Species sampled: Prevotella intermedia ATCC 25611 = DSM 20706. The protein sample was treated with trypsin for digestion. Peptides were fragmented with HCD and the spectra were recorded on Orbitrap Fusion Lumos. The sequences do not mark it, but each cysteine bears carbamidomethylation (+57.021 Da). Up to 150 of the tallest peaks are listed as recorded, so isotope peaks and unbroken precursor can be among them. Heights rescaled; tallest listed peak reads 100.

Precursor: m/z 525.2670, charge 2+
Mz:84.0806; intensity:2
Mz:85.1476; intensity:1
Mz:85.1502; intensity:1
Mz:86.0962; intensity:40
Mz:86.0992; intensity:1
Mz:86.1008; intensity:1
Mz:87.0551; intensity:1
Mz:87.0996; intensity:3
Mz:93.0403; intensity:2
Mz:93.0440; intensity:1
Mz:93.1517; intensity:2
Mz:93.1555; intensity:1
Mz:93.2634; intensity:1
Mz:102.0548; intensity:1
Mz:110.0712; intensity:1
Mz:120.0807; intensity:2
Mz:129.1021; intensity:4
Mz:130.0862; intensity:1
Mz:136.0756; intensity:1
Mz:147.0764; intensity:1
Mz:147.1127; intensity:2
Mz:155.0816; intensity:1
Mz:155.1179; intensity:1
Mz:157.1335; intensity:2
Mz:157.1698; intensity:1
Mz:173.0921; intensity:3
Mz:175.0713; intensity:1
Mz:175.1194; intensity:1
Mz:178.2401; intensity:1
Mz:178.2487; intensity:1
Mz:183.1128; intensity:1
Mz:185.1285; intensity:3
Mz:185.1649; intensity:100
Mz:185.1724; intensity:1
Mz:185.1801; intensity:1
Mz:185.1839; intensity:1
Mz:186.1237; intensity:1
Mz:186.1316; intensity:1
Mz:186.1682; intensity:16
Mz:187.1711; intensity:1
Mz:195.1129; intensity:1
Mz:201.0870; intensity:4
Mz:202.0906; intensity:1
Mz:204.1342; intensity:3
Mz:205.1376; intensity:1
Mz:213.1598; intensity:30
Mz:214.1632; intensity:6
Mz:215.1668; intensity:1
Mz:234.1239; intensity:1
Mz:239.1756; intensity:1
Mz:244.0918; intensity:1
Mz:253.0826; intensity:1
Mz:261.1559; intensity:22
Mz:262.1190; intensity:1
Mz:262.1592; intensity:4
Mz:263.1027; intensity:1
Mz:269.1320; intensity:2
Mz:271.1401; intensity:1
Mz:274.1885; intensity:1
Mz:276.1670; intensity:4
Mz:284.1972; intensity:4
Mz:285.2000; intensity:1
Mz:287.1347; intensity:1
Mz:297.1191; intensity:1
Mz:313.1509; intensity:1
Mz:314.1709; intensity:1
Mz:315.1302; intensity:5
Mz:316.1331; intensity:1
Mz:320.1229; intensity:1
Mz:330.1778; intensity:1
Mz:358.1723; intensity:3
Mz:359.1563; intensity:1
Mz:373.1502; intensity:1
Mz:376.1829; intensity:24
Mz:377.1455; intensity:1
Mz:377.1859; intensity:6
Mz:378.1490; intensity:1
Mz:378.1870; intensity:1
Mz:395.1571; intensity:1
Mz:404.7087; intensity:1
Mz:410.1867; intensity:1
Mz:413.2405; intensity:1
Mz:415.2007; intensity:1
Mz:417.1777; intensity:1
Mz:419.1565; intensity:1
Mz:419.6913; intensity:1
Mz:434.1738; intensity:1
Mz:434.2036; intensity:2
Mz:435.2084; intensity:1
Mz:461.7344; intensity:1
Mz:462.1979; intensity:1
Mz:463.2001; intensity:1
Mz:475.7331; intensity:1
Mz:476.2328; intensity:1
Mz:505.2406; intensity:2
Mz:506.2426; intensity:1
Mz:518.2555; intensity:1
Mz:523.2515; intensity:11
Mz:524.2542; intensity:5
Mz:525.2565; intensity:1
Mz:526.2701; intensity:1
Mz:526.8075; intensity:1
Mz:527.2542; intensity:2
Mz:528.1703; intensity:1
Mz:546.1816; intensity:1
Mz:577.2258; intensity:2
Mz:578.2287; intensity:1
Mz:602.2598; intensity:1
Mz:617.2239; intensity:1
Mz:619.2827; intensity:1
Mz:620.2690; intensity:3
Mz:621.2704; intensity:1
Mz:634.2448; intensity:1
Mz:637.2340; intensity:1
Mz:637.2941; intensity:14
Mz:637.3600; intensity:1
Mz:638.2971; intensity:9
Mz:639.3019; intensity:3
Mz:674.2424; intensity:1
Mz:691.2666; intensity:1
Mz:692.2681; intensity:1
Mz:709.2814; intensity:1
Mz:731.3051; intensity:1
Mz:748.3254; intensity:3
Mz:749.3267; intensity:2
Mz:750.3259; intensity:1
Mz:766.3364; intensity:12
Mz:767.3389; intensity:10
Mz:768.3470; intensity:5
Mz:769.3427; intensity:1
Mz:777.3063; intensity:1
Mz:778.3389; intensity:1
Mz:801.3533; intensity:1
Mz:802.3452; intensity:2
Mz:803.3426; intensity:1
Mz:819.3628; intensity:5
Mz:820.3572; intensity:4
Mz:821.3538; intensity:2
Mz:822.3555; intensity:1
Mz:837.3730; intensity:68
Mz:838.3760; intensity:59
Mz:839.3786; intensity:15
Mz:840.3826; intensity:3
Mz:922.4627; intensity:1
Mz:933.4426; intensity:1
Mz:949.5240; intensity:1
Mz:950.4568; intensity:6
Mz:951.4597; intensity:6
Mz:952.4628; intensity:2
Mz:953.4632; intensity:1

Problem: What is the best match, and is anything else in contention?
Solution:
1. VIAENFDGGK (0.99)

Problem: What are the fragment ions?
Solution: 185.16 -> a2, 837.37 -> y8, 838.38 -> y8 iso1, 86.10 -> imm. L/I, 213.16 -> b2, 376.18 -> y4, 261.16 -> y3, 839.38 -> y8 iso2, 637.29 -> y6, 766.34 -> y7, 523.25 -> y5, 767.34 -> y7 iso1, 638.30 -> y6 iso1, 951.46 -> y9 iso1, 950.46 -> y9, 377.19 -> y4 iso1, 214.16 -> b2 iso1, 315.13 -> int. AEN, 524.25 -> y5 iso1, 768.35 -> y7 iso2, 819.36 -> y8-H2O, 201.09 -> int. AE, 129.10 -> y1-H2O, 284.20 -> b3, 262.16 -> y3 iso1, 185.13 -> int. IA, 173.09 -> int. AE-CO, 748.33 -> y7-H2O, 358.17 -> y4-H2O, 840.38 -> y8 iso3, 639.30 -> y6 iso2, 204.13 -> y2, 620.27 -> y6-NH3, 157.13 -> int. IA-CO, 505.24 -> y5-H2O, 749.33 -> y7-H2O iso1, 147.11 -> y1, 84.08 -> imm. K-NH3, 952.46 -> y9 iso2, 120.08 -> imm. F, 462.20 -> int. AENF, 621.27 -> y6-NH3 iso1, 619.28 -> y6-H2O, 262.12 -> int. NF, 359.16 -> y4-NH3, 377.15 -> int. NFD, 316.13 -> int. AEN iso1, 130.09 -> y1-NH3, 285.20 -> b3 iso1, 525.26 -> y5 iso2, 186.12 -> y2-H2O, 87.06 -> imm. N, 378.19 -> y4 iso2, 234.12 -> int. NF-CO, 475.73 -> y9^2, 750.33 -> y7-H2O iso2, 506.24 -> y5-H2O iso1, 314.17 -> int. IAE, 244.09 -> int. EN, 476.23 -> y9^2 iso1, 102.05 -> imm. E, 410.19 -> y8-H2O^2, 463.20 -> int. AENF iso1, 202.09 -> int. AE iso1, 378.15 -> int. NFD iso1, 413.24 -> b4, 320.12 -> int. FDG, 263.10 -> int. FD, 297.12 -> int. AEN-H2O, 953.46 -> y9 iso3, 215.17 -> b2 iso2, 205.14 -> y2 iso1

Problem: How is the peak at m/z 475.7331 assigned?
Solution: m/z 475.7331 is y9^2: the last 9 residues (IAENFDGGK), charge 2+.

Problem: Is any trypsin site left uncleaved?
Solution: Count: 0.

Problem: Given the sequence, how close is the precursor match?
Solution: +0.5 ppm, based on a calculated m/z of 525.2667.